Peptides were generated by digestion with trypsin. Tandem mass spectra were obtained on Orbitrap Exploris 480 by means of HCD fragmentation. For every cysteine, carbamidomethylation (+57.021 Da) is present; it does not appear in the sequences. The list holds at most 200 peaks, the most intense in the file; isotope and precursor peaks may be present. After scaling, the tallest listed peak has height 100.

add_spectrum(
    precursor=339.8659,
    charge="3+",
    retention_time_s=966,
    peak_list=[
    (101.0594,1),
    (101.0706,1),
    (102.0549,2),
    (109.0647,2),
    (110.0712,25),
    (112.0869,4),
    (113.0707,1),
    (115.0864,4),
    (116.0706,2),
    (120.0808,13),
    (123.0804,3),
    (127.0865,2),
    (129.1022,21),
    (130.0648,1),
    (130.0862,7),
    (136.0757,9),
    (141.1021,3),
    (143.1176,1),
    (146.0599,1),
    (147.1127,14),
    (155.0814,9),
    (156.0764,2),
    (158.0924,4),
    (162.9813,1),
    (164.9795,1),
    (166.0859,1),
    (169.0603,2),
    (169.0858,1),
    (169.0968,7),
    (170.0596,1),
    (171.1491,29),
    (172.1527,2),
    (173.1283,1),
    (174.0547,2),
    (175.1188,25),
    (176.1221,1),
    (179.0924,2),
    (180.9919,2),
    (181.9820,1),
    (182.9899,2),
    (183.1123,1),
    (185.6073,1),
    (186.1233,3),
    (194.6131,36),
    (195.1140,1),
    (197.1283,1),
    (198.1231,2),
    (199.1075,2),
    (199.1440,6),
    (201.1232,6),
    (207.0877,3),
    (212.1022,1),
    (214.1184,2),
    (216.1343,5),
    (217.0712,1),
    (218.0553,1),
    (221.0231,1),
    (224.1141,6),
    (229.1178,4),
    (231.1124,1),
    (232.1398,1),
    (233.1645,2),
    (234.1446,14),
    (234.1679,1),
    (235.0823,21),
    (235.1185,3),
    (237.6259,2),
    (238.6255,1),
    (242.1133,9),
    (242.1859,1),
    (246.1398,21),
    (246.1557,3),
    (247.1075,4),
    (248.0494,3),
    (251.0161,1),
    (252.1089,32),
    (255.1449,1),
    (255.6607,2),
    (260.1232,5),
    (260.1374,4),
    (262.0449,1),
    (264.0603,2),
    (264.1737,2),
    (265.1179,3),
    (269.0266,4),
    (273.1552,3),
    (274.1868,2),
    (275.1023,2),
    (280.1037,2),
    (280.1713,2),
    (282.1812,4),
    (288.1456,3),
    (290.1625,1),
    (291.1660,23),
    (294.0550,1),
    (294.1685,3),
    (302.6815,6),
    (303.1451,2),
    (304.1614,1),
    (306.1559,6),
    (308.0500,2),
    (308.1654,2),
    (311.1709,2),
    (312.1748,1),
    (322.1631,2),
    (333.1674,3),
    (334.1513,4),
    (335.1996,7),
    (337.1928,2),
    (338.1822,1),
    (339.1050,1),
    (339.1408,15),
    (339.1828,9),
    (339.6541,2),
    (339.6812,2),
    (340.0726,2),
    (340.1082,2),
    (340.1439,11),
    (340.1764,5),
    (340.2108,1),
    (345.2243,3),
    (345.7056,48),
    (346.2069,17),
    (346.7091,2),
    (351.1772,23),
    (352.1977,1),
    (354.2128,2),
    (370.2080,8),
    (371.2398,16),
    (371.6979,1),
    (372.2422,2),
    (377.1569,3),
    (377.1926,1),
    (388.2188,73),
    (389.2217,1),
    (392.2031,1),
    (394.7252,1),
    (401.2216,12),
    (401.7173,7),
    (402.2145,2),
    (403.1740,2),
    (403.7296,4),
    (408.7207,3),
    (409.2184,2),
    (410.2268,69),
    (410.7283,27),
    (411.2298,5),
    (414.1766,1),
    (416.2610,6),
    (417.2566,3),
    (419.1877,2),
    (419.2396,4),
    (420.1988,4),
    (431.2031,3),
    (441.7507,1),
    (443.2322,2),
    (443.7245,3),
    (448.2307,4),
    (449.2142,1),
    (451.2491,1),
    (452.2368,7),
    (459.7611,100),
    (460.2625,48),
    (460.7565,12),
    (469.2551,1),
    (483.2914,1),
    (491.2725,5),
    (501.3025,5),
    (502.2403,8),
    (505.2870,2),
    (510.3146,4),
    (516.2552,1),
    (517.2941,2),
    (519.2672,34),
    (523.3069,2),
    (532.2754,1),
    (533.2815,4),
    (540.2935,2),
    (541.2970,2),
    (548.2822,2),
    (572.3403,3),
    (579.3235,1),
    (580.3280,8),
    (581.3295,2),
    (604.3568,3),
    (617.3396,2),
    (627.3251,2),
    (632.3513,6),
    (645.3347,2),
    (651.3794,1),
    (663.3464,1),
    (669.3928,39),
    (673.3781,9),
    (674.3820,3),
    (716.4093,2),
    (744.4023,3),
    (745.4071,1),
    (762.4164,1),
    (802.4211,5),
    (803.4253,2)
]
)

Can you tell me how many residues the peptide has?
Length: 8 residues.

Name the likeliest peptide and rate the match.
VVEYRPVR
How sure: high, 99%

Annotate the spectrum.
y7(2+) = 459.7611 | y6(2+) = 410.2268 | y5(2+) = 345.7056 | y7(2+) M+1 = 460.2625 | a2 = 171.1491 | y6(2+) M+1 = 410.7283 | y1 = 175.1188 | y5(2+) M+1 = 346.2069 | y3 = 371.2398 | y6-H2O(2+) = 401.2216 | imm. Y = 136.0757 | y5-NH3 = 673.3781 | y6-NH3(2+) = 401.7173 | b2 = 199.1440 | y6-NH3 = 802.4211 | y6(2+) M+2 = 411.2298 | imm. R-NH3 = 112.0869 | y4-NH3 = 510.3146 | y1-NH3 = 158.0924 | y3(2+) = 186.1233 | b6 = 744.4023 | internal EYR-H2O = 431.2031 | y5-NH3 M+1 = 674.3820 | a2 M+1 = 172.1527 | imm. E = 102.0549 | a6 = 716.4093 | y6-NH3 M+1 = 803.4253 | y3-NH3 = 354.2128 | y2 = 274.1868 | internal VEYR = 548.2822 | y3 M+1 = 372.2422 | y4(2+) = 264.1737 | y5(2+) M+2 = 346.7091 | y5-NH3(2+) = 337.1928 | y4-NH3(2+) = 255.6607 | internal EYR = 449.2142 | y7-NH3(2+) = 451.2491 | b6 M+1 = 745.4071 | y1 M+1 = 176.1221
Likely also present: VNHPALPGSK, charge 3, m/z 340.53; its peaks: y1 = 147.1127 | b2 = 214.1184 | y2 = 234.1446 | y3 = 291.1660 | b3 = 351.1772 | y4 = 388.2188 | b4 = 448.2307 | y5 = 501.3025 | b5 = 519.2672 | y6 = 572.3403 | b6 = 632.3513 | y7 = 669.3928